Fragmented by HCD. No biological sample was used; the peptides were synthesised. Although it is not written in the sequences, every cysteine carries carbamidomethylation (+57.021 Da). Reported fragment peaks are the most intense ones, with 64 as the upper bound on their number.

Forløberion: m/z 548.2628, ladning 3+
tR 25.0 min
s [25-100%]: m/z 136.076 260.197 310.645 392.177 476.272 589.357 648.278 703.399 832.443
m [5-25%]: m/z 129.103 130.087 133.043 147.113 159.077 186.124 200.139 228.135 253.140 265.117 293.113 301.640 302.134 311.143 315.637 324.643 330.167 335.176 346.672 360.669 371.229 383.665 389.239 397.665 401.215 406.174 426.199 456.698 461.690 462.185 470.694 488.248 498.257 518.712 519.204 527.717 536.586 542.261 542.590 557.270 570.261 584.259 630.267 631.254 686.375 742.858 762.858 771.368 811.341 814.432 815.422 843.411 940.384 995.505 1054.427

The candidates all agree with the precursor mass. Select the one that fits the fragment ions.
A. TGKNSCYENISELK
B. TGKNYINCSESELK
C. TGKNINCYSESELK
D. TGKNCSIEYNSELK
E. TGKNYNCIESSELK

A (TGKNSCYENISELK).

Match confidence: 99%
Fragment ions: 129.103: y1-H2O, 130.087: y1-NH3, 133.043: immonium C(cam), 136.076: immonium Y, 147.113: y1, 159.077: b2, 186.124: int. GK, 200.139: int. NI-CO, 228.135: int. NI, 260.197: y2, 265.117: int. YE-CO, 293.113: int. YE, 315.637: b6-H2O++, 324.643: b6++, 330.167: int. ISE, 371.229: y3-H2O, 389.239: y3, 397.665: b7-NH3++, 401.215: b4, 406.174: b7++, 461.690: b8-H2O++, 462.185: b8-NH3++, 470.694: b8++, 476.272: y4, 488.248: b5, 498.257: y8++, 518.712: b9-H2O++, 519.204: b9-NH3++, 527.717: b9++, 542.261: parent-H2O+++, 542.590: parent-NH3+++, 584.259: b10++, 589.357: y5, 630.267: b6-H2O, 631.254: b6-NH3, 648.278: b6, 686.375: y6-NH3, 703.399: y6, 742.858: y12++, 762.858: y13-NH3++, 771.368: y13++, 811.341: b7, 814.432: y7-H2O, 815.422: y7-NH3, 832.443: y7, 940.384: b8, 995.505: y8, 1054.427: b9